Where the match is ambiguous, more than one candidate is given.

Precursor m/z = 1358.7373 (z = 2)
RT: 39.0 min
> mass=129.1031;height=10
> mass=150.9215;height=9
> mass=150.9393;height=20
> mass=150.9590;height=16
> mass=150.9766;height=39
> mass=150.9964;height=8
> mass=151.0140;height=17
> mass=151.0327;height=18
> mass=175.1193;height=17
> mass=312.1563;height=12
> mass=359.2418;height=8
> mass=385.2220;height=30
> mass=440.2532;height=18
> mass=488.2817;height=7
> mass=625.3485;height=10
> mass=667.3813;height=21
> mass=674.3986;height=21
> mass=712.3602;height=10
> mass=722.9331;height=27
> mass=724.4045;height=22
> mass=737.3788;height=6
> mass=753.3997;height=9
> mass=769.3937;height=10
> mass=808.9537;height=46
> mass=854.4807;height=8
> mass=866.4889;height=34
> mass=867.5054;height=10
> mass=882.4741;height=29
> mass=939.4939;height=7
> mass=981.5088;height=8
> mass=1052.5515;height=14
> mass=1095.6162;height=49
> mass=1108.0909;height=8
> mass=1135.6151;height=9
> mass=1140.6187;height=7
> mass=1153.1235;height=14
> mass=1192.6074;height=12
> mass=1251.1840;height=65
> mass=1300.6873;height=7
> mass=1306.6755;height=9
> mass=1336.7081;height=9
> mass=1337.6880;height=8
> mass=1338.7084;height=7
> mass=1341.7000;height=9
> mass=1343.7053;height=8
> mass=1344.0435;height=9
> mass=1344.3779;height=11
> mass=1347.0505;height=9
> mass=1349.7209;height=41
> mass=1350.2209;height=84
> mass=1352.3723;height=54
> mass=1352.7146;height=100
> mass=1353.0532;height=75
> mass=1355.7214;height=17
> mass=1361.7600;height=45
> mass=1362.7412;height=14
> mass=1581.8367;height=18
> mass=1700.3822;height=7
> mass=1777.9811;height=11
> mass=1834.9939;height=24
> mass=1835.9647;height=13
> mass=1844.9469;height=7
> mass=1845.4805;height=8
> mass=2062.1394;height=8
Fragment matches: y1 at 175.1193; y3 at 359.2418; y4 at 488.2817; y5 at 625.3485; y6 at 753.3997; y7 at 866.4889; y8 at 981.5088; y9 at 1052.5515; y12 at 1361.7600; y14 at 1581.8367; y16 at 1777.9811; y17 at 1834.9939; y20 at 2062.1394; y21++ at 1095.6162; y22++ at 1153.1235; y24++ at 1251.1840; b7 at 712.3602; b8 at 769.3937; b9 at 882.4741; b10 at 939.4939; b12 at 1135.6151; b14 at 1355.7214; b14-H2O at 1337.6880; a9 at 854.4807; prec-H2O++ at 1349.7209; prec-NH3++ at 1350.2209; int PVD at 312.1563; int PVDK at 440.2532
Assignment: NTPVDKGGIGPVGYPLVADIQHELAR, 99%
PTMs: none | Mass error: +9.4 ppm | Bonds covered: 18 of 25 | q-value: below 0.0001 | Source protein: Thioredoxin peroxidase (DVU_2247, Q729V1) | Position in protein: 92-117 | Species: Nitratidesulfovibrio vulgaris | Order not shown by the fragments: N1-T2, P3-V4, P11-V12, G13-Y14, P15-V17, L24-A25

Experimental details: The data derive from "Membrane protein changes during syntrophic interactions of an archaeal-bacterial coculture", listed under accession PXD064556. The study covers Nitratidesulfovibrio vulgaris str. Hildenborough and Methanococcus maripaludis S2. The sample: material: whole cells; medium: CCMA medium, anaerobic, 37 °C; time: stationary phase. Digestion of the proteins employed trypsin. These are HCD spectra acquired on Orbitrap Exploris 480.